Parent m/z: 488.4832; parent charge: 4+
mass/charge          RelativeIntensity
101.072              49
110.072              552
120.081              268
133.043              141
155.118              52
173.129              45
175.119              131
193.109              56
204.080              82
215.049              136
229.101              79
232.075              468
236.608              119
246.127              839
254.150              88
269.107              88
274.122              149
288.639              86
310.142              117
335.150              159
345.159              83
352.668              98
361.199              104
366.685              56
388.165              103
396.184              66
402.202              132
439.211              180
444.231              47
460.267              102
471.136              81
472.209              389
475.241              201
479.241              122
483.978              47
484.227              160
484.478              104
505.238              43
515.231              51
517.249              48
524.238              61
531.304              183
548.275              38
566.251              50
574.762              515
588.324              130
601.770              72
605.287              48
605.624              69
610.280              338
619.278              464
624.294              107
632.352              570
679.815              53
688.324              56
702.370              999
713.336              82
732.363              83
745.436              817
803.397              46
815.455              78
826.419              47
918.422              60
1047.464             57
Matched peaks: 110.07 immonium H; 574.76 b10++; 619.28 y4; 472.21 y3; 610.28 b11++; 120.08 immonium F; 439.21 b4; 484.23 precursor-NH3++++; 335.15 y2; 133.04 immonium C(cam); 402.20 y6++; 175.12 y1; 236.61 y3++; 310.14 y4++; 624.29 y10++; 484.48 precursor-NH3++++ isotope; 352.67 b6++; 269.11 b2; 288.64 b5++; 732.36 y5; 601.77 b11-NH3++; 605.62 y15+++ isotope; 396.18 b7++; 524.24 y8++; 918.42 y7; 1047.46 y8; 366.69 y5++; 688.32 y11++; 679.82 y11-NH3++; 515.23 y8-H2O++; 566.25 b10-NH3++; 101.07 immonium Q; 517.25 b9++; 605.29 y15+++; 483.98 precursor-H2O++++; 803.40 y6
Match: HMAVHQSLEDALFHC(cam)R - 0.99
Modifications: carbamidomethylation on C15
Molecular formula: C83H127N27O24S2
Error: +2.5 ppm
Share of listed intensity explained: 47%
Bond coverage: 14 of 15
Protein match: Zinc finger and BTB domain-containing protein 39 (ZBTB39, O15060)
Location: 526-541
Protein's organism: Homo sapiens
Measured neutral mass: 1949.904 Da
Another precursor seems to contribute: C(cam)ININWR/2 at m/z 488.25, with 274.12 b2; 361.20 y2; 388.17 b3; 475.24 y3; 588.32 y4; 702.37 y5; 815.46 y6

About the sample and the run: The sample is from Homo sapiens. The sample: strain: U2OS; material: cells; method: Q Exactive HF; fraction: F5. The protein sample was treated with trypsin for digestion. MS/MS fragmentation: HCD.